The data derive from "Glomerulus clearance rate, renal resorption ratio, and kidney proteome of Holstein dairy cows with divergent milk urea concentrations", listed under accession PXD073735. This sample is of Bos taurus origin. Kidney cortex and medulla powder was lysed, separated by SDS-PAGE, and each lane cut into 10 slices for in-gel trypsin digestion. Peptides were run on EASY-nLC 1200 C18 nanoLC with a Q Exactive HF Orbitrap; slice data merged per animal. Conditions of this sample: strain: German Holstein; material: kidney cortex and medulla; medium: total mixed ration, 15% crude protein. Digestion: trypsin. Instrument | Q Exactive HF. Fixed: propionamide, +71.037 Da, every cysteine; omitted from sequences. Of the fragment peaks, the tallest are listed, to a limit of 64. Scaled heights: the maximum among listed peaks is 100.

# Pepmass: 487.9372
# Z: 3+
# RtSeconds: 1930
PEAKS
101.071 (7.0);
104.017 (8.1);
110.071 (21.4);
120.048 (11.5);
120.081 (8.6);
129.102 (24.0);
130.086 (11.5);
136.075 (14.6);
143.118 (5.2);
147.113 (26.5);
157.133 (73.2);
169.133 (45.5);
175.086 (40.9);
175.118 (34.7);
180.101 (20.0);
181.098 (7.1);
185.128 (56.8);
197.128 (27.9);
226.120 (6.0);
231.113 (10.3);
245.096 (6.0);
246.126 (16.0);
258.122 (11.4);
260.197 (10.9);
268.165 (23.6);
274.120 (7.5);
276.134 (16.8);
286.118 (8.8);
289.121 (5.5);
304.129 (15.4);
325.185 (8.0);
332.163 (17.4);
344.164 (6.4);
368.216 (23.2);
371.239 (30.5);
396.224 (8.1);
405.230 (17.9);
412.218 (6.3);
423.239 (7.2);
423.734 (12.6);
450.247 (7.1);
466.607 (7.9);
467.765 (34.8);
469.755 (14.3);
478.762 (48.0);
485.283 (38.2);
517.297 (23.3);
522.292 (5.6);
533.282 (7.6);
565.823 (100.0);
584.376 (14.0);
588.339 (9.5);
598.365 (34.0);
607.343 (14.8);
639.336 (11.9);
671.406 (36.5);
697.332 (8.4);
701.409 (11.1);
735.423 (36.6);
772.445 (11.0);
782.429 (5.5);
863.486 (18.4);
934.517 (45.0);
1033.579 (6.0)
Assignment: ALM(+15.99)PVAQHLNPVR
Est. probability: 0.99
Elemental formula: C64H108N20O17S
Monoisotopic mass: 1460.7922 Da
Backbone bonds with an ion: 10 of 12
Precursor neutral mass: 1460.790 Da
Order not fixed by the main ion series: A1-L2, P11-V12
Ion assignments: y10 2+ (565.82), a2 (157.13), b2 (185.13), int(PV-CO) (169.13), y8 (934.52), y4 (485.28), y6 (735.42), y8 2+ (467.77), y1 (175.12), y5 (598.37), y3 (371.24), int(PV) (197.13), b3-CH4SO (268.17), y9 2+ (517.30), y6 2+ (368.22), imm(H) (110.07), y7 (863.49), b3 (332.16), y11-CH4SO 2+ (607.34), y7-NH3 2+ (423.73), y11 2+ (639.34), int(PVAQ) (396.22), int(LNP) (325.19), precursor-CH4SO 3+ (466.61), int(PVAQH) (533.28), int(AQHL) (450.25), imm(Q) (101.07), int(M(+15.99)PV) (344.16), y9 (1033.58), int(M(+15.99)P) (245.10)